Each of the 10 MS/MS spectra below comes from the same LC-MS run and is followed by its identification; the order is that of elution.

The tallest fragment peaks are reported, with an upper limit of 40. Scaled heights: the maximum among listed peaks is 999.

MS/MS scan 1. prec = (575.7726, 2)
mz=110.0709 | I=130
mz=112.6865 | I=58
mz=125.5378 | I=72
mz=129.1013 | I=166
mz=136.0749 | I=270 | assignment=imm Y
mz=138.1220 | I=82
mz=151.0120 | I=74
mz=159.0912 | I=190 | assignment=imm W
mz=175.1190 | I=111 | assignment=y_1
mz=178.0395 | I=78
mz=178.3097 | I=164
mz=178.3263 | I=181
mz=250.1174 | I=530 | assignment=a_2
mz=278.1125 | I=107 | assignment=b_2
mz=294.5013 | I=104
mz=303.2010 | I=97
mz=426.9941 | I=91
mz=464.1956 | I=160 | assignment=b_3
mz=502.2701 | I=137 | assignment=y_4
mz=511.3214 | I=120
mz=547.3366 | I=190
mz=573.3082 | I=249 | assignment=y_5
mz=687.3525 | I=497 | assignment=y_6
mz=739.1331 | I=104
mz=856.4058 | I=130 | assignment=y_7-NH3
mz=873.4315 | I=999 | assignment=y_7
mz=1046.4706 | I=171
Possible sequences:
1. NYWNAQQAR | 99%
Measured neutral mass: 1149.531 Da

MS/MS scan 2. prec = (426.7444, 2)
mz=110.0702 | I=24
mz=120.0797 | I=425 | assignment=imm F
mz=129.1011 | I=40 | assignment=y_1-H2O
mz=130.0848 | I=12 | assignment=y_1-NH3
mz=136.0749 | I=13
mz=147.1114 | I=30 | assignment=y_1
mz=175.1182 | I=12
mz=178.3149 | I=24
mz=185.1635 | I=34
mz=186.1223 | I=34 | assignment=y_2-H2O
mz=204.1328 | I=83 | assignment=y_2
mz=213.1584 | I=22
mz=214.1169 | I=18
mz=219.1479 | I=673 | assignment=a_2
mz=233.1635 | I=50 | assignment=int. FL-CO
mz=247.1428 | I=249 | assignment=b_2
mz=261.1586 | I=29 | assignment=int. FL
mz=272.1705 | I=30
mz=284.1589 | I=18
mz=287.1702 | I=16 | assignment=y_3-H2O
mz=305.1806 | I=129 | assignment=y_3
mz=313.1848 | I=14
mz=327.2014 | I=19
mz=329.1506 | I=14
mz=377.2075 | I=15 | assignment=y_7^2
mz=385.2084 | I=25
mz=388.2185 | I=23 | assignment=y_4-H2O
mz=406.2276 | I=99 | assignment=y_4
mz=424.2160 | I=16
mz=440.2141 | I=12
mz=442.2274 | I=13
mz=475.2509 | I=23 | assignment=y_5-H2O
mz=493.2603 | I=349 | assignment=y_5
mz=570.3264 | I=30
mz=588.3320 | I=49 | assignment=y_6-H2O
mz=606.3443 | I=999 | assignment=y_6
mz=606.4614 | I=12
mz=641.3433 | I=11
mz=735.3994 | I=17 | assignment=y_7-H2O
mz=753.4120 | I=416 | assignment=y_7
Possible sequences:
1. VFLSTTGK | 99%
Measured neutral mass: 851.474 Da

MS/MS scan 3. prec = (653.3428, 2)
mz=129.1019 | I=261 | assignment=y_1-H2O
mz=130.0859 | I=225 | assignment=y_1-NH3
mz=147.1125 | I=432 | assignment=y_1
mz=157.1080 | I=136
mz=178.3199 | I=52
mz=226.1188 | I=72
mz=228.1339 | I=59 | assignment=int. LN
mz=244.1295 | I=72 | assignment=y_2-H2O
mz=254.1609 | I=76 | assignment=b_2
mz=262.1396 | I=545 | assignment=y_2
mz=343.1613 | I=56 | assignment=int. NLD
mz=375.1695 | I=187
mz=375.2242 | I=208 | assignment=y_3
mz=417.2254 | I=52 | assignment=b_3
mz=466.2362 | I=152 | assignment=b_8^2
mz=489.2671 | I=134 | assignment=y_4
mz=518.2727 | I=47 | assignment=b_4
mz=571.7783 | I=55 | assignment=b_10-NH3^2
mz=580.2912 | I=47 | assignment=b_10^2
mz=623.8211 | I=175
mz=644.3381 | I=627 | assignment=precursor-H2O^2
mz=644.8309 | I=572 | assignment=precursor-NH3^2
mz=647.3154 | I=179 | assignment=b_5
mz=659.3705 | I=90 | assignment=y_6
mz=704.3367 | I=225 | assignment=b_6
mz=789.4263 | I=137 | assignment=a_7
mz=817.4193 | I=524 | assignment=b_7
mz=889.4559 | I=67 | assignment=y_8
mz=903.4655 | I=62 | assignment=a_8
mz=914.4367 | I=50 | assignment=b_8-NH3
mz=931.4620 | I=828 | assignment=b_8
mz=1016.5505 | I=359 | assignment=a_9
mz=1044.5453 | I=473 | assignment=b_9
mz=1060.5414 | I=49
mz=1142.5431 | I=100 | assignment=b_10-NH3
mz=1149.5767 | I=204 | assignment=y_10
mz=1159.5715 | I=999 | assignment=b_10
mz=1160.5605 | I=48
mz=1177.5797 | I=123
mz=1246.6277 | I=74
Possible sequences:
1. RPYTEGLNLDK | 99%
Measured neutral mass: 1304.671 Da

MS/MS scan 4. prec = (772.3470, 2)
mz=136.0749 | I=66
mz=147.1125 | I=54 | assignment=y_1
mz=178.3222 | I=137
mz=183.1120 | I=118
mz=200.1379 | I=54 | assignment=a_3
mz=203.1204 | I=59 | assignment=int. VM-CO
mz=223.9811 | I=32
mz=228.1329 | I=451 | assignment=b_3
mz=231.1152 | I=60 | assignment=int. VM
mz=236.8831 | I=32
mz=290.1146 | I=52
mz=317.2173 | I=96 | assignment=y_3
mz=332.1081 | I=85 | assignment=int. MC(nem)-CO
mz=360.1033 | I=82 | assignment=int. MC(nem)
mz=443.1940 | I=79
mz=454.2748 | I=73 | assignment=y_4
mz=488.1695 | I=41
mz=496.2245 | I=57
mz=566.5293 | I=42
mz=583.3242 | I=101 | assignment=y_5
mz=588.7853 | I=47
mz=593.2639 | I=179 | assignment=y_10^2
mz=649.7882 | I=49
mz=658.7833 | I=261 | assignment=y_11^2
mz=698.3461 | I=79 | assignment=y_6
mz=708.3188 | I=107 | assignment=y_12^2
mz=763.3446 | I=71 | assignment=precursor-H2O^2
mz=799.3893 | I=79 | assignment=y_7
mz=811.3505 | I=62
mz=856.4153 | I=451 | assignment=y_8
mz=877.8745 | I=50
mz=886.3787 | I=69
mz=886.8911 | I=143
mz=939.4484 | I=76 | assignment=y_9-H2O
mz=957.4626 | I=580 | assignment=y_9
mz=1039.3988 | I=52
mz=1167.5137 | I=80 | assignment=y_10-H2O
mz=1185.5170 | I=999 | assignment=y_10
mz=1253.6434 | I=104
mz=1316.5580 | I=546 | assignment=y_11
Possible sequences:
1. GAVMC(nem)TGTDEHGLK | 99%
Measured neutral mass: 1542.679 Da

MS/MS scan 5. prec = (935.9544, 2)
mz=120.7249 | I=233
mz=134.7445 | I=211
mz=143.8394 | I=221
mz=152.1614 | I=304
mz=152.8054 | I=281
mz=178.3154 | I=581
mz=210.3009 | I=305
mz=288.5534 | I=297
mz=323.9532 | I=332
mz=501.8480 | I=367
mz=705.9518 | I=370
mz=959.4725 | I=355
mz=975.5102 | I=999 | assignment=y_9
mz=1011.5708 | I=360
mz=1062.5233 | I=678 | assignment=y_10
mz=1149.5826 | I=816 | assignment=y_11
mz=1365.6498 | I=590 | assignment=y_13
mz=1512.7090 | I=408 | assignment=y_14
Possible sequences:
1. SGITFSESSPQSSTQSLK | 90%
Measured neutral mass: 1869.894 Da

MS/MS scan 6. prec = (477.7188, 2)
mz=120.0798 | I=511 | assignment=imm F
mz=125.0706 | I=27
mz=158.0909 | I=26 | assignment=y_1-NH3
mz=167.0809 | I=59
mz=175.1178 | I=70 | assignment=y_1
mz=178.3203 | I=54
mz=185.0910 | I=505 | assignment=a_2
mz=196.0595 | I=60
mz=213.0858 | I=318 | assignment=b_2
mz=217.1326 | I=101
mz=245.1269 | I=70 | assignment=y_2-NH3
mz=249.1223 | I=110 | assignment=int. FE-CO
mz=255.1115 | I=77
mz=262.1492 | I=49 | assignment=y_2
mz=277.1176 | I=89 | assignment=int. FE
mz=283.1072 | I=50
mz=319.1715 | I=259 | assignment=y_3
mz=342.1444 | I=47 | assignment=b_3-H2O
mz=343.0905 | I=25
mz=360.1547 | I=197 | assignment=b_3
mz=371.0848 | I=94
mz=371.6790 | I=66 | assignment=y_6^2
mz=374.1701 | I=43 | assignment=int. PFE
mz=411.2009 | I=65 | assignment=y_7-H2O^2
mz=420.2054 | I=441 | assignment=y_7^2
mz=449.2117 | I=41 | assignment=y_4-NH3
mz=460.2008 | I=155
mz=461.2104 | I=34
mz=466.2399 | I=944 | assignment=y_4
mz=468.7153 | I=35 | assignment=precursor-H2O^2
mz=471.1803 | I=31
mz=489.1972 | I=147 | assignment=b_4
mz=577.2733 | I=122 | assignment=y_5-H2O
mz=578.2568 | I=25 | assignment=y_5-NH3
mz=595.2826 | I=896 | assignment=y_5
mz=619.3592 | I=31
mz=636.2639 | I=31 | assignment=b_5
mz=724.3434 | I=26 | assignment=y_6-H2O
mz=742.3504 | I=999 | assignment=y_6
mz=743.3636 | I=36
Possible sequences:
1. DPFEFGSR | 99%
Measured neutral mass: 953.423 Da

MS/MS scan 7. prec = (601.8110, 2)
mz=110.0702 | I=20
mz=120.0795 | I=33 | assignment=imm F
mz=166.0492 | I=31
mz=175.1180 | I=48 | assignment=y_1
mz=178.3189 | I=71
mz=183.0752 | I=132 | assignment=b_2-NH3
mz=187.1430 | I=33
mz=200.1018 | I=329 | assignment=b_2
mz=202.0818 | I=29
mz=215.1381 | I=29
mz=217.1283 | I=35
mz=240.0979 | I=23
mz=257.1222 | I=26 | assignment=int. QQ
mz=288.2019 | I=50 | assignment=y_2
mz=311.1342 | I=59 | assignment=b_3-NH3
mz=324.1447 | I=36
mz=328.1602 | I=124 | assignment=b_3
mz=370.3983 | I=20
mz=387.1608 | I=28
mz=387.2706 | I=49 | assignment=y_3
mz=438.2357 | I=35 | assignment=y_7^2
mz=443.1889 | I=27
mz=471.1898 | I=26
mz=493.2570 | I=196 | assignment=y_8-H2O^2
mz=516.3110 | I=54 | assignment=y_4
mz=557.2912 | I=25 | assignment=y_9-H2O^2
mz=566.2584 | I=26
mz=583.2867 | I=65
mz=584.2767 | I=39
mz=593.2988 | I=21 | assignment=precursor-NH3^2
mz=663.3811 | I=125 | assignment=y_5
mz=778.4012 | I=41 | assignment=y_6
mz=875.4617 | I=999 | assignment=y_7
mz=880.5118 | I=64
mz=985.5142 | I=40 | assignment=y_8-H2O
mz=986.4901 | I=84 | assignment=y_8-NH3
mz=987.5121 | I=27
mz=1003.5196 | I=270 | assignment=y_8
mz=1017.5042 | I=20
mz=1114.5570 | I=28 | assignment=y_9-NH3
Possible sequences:
1. AQQPDFEVLR | 99%
Measured neutral mass: 1201.607 Da

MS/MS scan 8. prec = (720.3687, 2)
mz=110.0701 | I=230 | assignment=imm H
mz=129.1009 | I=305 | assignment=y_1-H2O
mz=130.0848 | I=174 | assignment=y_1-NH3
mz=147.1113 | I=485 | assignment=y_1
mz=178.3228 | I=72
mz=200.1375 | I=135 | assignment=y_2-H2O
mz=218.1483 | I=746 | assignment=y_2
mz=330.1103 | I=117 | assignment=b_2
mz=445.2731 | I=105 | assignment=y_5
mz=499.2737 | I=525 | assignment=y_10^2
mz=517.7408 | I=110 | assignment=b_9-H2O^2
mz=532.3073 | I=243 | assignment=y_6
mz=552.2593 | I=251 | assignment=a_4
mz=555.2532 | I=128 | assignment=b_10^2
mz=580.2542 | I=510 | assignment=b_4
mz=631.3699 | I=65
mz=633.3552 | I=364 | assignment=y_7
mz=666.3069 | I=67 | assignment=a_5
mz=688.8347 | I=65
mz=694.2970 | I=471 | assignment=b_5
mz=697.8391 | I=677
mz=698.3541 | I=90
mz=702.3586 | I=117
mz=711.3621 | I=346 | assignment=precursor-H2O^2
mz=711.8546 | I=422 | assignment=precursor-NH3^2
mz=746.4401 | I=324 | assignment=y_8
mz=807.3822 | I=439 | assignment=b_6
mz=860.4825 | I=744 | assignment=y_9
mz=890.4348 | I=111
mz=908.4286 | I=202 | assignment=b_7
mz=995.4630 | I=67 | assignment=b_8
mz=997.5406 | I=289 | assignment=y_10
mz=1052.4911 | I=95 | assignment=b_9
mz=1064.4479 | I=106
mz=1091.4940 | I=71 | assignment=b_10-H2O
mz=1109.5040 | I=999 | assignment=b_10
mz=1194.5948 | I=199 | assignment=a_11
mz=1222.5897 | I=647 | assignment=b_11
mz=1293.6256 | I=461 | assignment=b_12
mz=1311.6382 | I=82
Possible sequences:
1. C(nem)TLHNLTSGGIAK | 99%
Measured neutral mass: 1438.723 Da

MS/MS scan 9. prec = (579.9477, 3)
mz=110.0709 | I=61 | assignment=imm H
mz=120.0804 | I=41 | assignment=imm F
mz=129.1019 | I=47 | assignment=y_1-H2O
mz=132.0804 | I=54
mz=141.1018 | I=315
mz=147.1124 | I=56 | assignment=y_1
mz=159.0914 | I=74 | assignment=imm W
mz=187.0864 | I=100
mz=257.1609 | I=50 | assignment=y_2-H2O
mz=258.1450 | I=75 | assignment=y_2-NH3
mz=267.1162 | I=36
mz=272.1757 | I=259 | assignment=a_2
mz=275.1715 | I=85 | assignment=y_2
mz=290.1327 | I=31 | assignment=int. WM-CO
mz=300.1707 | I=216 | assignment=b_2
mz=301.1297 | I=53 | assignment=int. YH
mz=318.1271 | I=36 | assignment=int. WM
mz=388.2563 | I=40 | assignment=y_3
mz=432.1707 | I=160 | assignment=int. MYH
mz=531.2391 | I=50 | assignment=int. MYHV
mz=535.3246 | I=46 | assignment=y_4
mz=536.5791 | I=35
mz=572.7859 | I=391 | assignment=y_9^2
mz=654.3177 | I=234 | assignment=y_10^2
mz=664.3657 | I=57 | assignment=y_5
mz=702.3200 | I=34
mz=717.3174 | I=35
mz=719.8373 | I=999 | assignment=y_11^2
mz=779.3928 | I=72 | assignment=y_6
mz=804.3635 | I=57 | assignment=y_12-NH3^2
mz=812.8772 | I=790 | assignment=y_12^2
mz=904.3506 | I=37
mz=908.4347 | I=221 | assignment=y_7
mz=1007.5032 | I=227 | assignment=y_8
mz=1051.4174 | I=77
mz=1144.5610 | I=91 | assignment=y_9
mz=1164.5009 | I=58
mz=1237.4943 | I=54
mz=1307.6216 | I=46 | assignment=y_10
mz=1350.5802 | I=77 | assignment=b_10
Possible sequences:
1. LWMYHVEDEFIQK | 99%
Measured neutral mass: 1736.821 Da

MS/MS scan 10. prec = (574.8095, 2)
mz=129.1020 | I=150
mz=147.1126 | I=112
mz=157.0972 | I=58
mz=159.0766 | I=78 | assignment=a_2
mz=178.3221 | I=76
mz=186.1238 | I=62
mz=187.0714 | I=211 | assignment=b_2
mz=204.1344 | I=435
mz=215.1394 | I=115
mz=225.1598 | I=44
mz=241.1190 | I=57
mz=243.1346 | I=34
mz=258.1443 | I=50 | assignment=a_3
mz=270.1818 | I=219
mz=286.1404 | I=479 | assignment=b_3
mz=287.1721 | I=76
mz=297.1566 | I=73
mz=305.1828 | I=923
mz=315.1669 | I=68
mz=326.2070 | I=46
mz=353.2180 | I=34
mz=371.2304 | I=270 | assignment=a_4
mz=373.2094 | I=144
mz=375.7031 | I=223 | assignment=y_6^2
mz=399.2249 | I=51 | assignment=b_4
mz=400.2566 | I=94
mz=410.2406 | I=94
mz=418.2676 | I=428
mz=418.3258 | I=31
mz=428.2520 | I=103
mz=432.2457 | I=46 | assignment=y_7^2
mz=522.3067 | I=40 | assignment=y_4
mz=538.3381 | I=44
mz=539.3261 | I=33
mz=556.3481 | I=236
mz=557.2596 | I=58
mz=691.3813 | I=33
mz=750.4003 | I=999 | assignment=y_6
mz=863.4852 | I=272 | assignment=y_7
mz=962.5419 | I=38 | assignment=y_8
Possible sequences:
1. DAVLPMYALR | 90%
Measured neutral mass: 1147.604 Da

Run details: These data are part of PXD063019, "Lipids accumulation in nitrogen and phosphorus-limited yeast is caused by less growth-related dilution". The study's record names Yarrowia lipolytica and Rhodotorula toruloides. The sample: strain: IFO0880; material: cells; method: label-free data-dependent acquisition, Orbitrap Fusion Lumos. Protein digestion was performed with trypsin. Fragmented using HCD.